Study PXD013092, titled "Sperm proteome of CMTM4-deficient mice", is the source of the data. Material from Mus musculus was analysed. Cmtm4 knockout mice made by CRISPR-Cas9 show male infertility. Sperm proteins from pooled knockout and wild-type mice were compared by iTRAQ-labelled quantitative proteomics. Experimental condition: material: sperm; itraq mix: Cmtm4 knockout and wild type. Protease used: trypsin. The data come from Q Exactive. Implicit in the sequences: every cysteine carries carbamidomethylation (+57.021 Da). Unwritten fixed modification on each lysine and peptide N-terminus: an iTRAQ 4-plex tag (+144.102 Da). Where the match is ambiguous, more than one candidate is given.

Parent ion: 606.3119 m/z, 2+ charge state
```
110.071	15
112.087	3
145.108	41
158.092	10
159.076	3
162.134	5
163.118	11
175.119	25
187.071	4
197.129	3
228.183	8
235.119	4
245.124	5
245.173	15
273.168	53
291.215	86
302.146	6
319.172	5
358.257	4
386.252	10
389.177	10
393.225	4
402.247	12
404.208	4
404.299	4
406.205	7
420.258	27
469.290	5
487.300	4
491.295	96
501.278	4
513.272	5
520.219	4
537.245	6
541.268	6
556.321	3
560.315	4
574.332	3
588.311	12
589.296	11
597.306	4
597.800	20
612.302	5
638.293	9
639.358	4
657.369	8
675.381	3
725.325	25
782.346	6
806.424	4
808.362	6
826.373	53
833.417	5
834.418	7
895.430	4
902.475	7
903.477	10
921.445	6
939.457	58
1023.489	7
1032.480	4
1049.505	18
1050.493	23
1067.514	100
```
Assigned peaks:
immonium R-NH3: 112.087
tag ion: 145.108
y1-NH3: 158.092
y1: 175.119
y2-NH3: 245.124
a1: 245.173
b1: 273.168
y3-NH3: 302.146
y3: 319.172
a2: 358.257
b2: 386.252
y4-NH3: 389.177
y4: 406.205
b3-H2O: 469.290
b3: 487.300
y5-NH3: 520.219
y5: 537.245
b4-H2O: 556.321
b4: 574.332
precursor-H2O++: 597.306
precursor-NH3++: 597.800
y6: 638.293
b5-H2O: 657.369
b5: 675.381
y7: 725.325
b6: 806.424
y8-H2O: 808.362
y8: 826.373
y9-H2O: 921.445
y9: 939.457
Peptide: QITSTMSGSR
Posterior probability: 99%
Chemical formula: C45[13C]3H86N15[15N]O18S | Calculated mass: 1210.6098 Da | Matched intensity: 44% | Bonds covered: 8 of 9 | Source protein: Spermatogenesis associated 31 subfamily D, member 1C (Spata31d1c, E9QAF1) | Taxon: Mus musculus | Neutral mass: 1210.609 Da | Order not fixed by the main ion series: G8-S9